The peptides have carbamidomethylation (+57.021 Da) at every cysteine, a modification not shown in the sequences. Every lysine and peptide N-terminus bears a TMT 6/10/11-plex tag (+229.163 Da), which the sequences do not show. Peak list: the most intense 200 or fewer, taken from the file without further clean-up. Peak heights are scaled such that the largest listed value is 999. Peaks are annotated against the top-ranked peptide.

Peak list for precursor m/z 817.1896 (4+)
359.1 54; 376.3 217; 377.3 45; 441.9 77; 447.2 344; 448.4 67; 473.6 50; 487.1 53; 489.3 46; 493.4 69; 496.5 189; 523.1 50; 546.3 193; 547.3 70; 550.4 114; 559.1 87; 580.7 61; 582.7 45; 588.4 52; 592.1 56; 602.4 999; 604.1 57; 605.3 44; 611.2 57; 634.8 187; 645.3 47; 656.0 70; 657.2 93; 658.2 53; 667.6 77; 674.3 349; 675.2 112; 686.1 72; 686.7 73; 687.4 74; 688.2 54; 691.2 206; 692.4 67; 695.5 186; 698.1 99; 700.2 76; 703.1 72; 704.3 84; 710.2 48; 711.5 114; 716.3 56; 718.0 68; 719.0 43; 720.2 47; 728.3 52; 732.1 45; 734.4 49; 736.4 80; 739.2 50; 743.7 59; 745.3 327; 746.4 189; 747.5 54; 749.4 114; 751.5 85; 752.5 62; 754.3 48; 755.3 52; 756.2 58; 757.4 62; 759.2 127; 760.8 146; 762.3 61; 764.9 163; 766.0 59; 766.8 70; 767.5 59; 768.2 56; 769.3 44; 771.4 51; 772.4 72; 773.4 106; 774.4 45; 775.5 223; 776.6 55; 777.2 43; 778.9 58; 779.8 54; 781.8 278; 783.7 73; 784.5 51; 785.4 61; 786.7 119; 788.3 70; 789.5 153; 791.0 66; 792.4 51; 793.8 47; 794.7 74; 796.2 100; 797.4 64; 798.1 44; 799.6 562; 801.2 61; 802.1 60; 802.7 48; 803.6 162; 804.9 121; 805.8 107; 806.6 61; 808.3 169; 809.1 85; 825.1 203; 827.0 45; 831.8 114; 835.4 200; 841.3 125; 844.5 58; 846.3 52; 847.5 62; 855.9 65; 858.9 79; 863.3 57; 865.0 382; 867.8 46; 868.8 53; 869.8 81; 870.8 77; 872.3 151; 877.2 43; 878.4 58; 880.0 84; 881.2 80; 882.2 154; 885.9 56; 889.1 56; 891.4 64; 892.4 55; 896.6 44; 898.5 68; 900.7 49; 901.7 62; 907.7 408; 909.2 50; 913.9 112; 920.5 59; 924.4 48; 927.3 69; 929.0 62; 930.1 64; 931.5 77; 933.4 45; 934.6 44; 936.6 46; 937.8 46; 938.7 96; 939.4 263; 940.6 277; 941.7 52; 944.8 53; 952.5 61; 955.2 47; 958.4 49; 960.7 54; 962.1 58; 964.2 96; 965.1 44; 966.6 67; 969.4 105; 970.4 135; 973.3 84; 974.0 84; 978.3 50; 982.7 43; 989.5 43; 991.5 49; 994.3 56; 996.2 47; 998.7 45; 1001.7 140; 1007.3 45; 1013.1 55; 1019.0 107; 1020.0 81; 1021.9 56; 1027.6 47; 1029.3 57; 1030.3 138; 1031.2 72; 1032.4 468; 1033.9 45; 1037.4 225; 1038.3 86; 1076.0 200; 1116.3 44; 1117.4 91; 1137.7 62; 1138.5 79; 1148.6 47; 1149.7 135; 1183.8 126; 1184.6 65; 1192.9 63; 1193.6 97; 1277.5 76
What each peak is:
376.3,y1+
447.2,y2+
546.3,y3+
674.3,y4+
745.3,y5+
969.4,y7+
695.5,y10++
1032.4,y16++
759.2,y18+++
991.5,b4+
602.4,b6++
711.5,b8++
775.5,b9++
825.1,b10++
1019.0,b13++
865.0,b18+++
907.7,b19+++
377.3,y1+ M+1
448.4,y2+ M+1
547.3,y3+ M+1
675.2,y4+ M+1
746.4,y5+ M+1
Proposed peptide: EQFKPDMSQVLDCIFSHAQVAK
Reliability: very strong, 99%
Elemental formula: C137[13C]12H236N33[15N]3O41S2; Precursor mass error: +1.5 ppm; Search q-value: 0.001; Protein: Acetyl-CoA carboxylase 2 (ACACB, O00763); Position in protein: 1158-1179; Protein's organism: Homo sapiens; Observed mass: 3264.729 Da; Order not shown by the fragments: E1-K4, P5-D6, M7-S8, L11-D12, I14-F15, S16-H17

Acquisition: The origin of the sample is Homo sapiens. Sample details: material: cells (streptavidin-enriched proximity-labeled proteins); genotype: doxycycline-inducible AT1R-APEX overexpression; extract: biotin-streptavidin enrichment; method: TMT multiplexed labeling, Orbitrap. Digestion protease: trypsin. The peptide ions were fragmented by CID. Low-resolution MS/MS; allow 0.5 m/z on fragment masses.